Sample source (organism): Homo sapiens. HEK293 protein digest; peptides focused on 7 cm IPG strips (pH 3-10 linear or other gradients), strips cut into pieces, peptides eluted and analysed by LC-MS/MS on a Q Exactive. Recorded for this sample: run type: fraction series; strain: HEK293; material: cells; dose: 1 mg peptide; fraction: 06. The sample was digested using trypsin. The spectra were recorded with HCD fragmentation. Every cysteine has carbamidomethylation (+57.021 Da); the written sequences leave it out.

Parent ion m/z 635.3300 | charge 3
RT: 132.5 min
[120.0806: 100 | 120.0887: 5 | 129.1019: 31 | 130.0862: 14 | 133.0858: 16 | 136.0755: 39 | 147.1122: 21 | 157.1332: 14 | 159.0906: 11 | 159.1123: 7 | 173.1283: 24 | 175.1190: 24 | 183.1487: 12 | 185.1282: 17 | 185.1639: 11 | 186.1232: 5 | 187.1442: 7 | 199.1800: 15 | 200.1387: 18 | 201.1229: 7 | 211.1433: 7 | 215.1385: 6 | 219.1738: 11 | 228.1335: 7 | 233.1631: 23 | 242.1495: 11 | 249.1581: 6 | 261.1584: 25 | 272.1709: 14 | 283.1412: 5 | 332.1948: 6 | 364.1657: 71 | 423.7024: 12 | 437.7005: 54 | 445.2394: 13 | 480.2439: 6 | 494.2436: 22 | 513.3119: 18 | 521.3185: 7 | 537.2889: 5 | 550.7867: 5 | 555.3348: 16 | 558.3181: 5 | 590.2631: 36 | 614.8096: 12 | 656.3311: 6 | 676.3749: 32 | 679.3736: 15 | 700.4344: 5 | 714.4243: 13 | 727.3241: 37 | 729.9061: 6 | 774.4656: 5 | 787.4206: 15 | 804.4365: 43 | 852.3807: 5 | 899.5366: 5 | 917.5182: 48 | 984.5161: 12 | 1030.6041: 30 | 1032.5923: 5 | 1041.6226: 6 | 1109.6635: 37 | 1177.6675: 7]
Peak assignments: y1 +R at 175.1190 | y2 +P at 272.1709 | y4 +LQ at 513.3119 | y5 +Y at 676.3749 | y6 +Q at 804.4365 | y7 +L at 917.5182 | y8 +L at 1030.6041 | y9 +F at 1177.6675 | b4 at 590.2631 | b5 +H at 727.3241 | b5++ at 364.1657 | b6++ +F at 437.7005 | b7++ +L at 494.2436 | b8++ +L at 550.7867 | b9++ +Q at 614.8096 | FL-CO internal at 233.1631 | LQ internal at 242.1495 | FL internal at 261.1584 | imm(F) at 120.0806 | imm(Y) at 136.0755
Best hit: [Carbamyl]-RNFEHFLLQYLQPR
Match probability: 90%
Other possibilities: none close
Mods: carbamylation on the N-terminus | Monoisotopic mass: 1902.9853 Da | Matched intensity: 58% | Cleavages seen: 9 of 13 | From protein: Mitochondrial tRNA-specific 2-thiouridylase 1 (TRMU, O75648) | Location: 227-240 | Protein's organism: Homo sapiens | Precursor neutral mass: 1902.968 Da